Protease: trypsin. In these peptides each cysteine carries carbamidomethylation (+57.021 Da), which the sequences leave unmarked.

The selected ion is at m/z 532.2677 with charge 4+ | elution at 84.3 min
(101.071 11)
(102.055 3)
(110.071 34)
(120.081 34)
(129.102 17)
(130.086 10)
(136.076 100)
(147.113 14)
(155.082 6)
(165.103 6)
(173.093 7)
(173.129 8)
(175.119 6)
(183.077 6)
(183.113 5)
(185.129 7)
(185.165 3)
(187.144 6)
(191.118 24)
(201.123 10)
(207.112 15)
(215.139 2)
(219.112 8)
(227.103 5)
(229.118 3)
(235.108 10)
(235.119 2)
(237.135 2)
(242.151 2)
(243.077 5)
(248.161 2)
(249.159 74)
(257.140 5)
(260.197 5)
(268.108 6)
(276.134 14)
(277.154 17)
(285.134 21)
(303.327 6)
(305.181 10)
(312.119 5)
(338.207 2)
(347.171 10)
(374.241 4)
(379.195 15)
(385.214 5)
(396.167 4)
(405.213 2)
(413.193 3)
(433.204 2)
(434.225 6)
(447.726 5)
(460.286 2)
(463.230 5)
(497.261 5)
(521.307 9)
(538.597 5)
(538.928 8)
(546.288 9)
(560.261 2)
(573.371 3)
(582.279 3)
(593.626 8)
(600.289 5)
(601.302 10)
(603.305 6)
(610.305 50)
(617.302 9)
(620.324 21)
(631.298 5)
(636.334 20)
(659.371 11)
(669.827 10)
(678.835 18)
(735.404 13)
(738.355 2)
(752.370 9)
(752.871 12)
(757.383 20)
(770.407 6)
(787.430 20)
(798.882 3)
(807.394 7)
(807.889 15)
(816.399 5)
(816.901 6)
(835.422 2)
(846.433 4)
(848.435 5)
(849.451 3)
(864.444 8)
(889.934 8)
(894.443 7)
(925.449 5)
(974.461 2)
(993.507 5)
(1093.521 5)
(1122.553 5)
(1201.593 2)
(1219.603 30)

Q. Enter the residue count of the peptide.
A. Residues: 18.

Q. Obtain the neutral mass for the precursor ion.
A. 2125.042 Da, calculated as (m/z − 1.00728) × 4.

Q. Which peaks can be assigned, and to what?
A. {"Imm-Q": 101.071, "Imm-E": 102.055, "Imm-H": 110.071, "Imm-F": 120.081, "y1-H2O": 129.102, "y1-NH3": 130.086, "Imm-Y": 136.076, "y1": 147.113, "AF-CO internal": 191.118, "EV-CO internal": 201.123, "YA-CO internal": 207.112, "AF internal": 219.112, "PE internal": 227.103, "EV internal": 229.118, "YA internal": 235.108, "HP internal": 235.119, "VH internal": 237.135, "y2": 248.161, "a2": 249.159, "FH-CO internal": 257.140, "FQ internal": 276.134, "b2": 277.154, "FH internal": 285.134, "y3": 305.181, "AFQ internal": 347.171, "y7^2": 379.195, "QFH internal": 413.193, "y4": 434.225, "y8^2": 447.726, "y16^4": 463.230, "y9^2": 497.261, "FQFH internal": 560.261, "y15^3": 593.626, "PEVHH internal": 600.289, "y11-H2O^2": 601.302, "y11^2": 610.305, "y16^3": 617.302, "y6": 620.324, "y12-H2O^2": 669.827, "y12^2": 678.835, "y13^2": 752.370, "y13^2 13C": 752.871, "y7": 757.383, "y14-H2O^2": 807.394, "y14-NH3^2": 807.889, "y14^2": 816.399, "y14^2 13C": 816.901, "y15^2": 889.934, "y8": 894.443, "y16^2": 925.449, "y9": 993.507, "y10": 1122.553, "y11-H2O": 1201.593, "y11": 1219.603}

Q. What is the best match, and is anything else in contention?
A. LYAFQFHPEVHHSVEGTK
Estimated confidence: 99%